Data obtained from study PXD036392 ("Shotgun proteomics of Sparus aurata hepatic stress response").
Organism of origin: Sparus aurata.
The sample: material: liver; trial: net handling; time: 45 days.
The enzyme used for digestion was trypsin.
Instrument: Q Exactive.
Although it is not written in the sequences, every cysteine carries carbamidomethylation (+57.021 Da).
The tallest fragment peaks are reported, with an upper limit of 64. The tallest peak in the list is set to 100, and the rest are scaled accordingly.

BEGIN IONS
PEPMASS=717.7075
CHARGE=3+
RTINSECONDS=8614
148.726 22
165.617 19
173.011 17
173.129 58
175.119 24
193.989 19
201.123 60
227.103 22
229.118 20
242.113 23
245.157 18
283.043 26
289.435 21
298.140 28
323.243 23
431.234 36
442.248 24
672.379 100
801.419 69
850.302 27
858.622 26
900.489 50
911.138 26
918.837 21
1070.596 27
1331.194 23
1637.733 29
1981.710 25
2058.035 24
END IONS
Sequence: TVYTFVGSPEAVVEGALNAAR (90%)
Calculated mass: 2150.1008 Da
Share of listed intensity explained: 57%
Bonds covered: 7 of 20
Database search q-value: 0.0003
Source protein: Formimidoyltransferase-cyclodeaminase (FTCD, A0A671YZ77)
Peaks accounted for: 672.379 is y7; 801.419 is y8; 201.123 is b2; 173.129 is a2; 900.489 is y9; 431.234 is y4; 298.140 is int. PEA; 1070.596 is y11; 175.119 is y1; 242.113 is int. GSP; 227.103 is int. PE; 229.118 is int. VE